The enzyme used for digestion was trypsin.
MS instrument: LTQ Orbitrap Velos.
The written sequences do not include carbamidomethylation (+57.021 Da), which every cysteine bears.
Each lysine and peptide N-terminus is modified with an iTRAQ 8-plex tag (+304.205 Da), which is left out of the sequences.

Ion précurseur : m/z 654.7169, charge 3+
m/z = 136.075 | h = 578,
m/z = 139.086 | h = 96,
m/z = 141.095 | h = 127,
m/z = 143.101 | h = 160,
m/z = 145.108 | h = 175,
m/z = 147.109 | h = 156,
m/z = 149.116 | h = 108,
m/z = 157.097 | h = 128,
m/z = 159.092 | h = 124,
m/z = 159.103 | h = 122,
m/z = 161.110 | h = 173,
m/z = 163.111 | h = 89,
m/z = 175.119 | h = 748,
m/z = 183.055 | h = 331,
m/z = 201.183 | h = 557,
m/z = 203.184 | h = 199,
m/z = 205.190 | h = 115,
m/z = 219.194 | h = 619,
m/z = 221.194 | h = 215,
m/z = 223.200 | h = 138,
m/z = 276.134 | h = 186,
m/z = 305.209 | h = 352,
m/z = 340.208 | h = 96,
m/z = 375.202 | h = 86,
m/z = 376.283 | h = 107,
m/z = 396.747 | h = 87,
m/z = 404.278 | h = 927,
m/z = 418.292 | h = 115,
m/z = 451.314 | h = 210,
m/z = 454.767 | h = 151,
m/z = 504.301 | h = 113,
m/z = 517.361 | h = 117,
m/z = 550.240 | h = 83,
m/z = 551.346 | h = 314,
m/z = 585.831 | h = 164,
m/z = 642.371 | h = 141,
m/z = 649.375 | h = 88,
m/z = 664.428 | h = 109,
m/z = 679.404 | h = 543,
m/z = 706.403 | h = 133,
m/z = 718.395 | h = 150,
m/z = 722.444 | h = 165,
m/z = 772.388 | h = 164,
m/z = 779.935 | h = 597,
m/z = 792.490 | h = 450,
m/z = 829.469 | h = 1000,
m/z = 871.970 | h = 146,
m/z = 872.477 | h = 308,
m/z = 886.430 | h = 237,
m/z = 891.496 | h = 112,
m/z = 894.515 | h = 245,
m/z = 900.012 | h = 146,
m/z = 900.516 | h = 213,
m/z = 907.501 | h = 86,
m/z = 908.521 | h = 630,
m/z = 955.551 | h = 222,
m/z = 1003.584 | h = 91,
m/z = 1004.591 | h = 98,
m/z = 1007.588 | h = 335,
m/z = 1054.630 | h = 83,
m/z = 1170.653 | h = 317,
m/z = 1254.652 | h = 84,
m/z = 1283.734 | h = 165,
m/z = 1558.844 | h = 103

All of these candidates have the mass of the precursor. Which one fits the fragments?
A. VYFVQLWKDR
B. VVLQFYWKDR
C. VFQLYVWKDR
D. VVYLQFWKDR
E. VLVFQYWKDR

Answer C: VFQLYVWKDR. Matched fragment ions of the b and y series: 9 for A, 9 for B, 20 for C, 9 for D and 10 for E.

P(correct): 0.99
Peaks accounted for:
immonium Y: 136.075
immonium W: 159.092
y1: 175.119
internal FQ: 276.134
tag ion: 305.209
a1: 376.283
b1: 404.278
y4++: 454.767
y5++: 504.301
b2: 551.346
y6++: 585.831
y7++: 642.371
b3: 679.404
y8++: 706.403
y3: 722.444
y9++: 779.935
b4: 792.490
y4-NH3: 891.496
b9++: 894.515
y4: 908.521
b5: 955.551
y5: 1007.588
b6: 1054.630
y6: 1170.653
y7: 1283.734
y9: 1558.844